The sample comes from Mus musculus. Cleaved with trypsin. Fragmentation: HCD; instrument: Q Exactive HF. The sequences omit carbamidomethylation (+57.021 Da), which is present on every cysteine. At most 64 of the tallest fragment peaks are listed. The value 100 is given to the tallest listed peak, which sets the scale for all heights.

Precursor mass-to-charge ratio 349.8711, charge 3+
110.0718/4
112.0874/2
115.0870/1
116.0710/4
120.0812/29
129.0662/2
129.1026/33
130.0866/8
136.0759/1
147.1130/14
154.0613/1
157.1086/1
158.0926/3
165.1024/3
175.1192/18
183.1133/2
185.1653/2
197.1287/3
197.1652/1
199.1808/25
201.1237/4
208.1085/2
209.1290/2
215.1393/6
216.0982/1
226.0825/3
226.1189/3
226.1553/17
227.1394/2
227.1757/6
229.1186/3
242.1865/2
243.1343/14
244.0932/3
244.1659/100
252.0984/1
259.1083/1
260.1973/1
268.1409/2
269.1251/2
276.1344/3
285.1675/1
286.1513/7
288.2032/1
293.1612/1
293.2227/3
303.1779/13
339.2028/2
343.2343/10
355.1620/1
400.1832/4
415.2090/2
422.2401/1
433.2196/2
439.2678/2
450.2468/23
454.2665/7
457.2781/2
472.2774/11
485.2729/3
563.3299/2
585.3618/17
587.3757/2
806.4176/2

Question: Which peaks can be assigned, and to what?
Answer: imm R-NH3 (112.0874); imm F (120.0812); y1-H2O (157.1086); y1-NH3 (158.0926); y1 (175.1192); b2 (242.1865); y2-H2O (285.1675); y2-NH3 (286.1513); y2 (303.1779); b3-NH3 (339.2028); y3-NH3 (433.2196); y3 (450.2468); a4 (457.2781); b4 (485.2729); y4 (563.3299); y6 (806.4176)

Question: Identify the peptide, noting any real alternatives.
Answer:
1. LKNELFQR (confidence 0.99)

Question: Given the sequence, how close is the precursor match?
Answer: Theory gives m/z 349.8697; the error is then +4.0 ppm.

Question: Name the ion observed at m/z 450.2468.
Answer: m/z 450.2468 is identified as y3, representing the last 3 residues (FQR), charge 1+.